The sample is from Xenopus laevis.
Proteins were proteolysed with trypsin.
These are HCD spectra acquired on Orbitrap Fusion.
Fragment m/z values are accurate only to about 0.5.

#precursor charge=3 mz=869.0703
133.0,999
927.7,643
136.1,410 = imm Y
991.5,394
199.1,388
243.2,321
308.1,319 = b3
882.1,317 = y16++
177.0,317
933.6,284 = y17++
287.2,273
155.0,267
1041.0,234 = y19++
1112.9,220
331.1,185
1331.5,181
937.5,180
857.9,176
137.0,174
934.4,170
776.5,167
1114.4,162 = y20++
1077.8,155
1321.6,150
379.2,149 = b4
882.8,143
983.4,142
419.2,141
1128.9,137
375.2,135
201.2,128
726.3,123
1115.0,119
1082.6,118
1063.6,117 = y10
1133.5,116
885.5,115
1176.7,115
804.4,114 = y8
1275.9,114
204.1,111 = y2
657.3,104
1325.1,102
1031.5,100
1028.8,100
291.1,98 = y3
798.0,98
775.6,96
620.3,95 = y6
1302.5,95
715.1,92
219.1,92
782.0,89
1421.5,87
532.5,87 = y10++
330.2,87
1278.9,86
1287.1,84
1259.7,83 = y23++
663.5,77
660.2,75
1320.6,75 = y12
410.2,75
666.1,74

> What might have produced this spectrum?
SGYAFVDCPDETWAMKAIDTLSGK
Estimated confidence: 99%

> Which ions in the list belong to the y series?
y2, y3, y6, y8, y10, y12, y16, y17, y19, y20 and y23.

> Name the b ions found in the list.
b3 and b4.

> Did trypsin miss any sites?
Missed after K16; count 1.